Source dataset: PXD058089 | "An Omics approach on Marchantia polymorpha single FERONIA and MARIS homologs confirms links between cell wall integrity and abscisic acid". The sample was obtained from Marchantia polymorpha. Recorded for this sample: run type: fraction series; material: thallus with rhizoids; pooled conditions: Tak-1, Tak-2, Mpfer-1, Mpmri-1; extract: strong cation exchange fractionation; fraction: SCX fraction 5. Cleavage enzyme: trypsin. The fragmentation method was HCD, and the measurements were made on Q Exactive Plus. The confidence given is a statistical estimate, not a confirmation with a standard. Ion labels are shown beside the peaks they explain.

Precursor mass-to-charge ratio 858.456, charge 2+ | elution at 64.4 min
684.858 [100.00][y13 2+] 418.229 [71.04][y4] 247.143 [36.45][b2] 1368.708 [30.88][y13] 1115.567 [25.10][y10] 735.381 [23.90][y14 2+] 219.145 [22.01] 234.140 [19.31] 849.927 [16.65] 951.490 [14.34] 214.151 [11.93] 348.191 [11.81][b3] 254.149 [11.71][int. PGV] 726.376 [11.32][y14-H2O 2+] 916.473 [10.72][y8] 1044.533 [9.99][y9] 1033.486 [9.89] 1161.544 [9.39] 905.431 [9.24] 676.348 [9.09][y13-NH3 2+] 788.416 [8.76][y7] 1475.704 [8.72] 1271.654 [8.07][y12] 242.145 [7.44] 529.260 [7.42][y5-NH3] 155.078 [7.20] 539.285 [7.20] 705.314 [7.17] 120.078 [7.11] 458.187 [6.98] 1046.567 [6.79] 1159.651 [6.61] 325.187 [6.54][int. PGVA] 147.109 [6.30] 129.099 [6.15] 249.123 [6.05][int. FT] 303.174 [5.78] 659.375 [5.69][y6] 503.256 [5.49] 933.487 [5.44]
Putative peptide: VFTPGVAQQELQPSSK [high]
Modified residues: none
Elemental formula: C76H122N20O25
Calculated monoisotopic mass: 1714.8890 Da
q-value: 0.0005
From protein: Lipoxygenase domain-containing protein (AXG93_312s1140, A0A176W6R5)
Position in protein: 483-498
Measured neutral mass: 1714.897 Da
Residues the ladder does not order: V1-F2, G5-V6, L11-Q12, P13-K16
Apparently also in the isolation window: QISNLQQSISDAEQR, charge 2, m/z 858.92; its peaks: 303.17 is y2; 503.26 is y4; 705.31 is y6; 905.43 is y8; 1033.49 is y9; 1161.54 is y10; 1475.70 is y13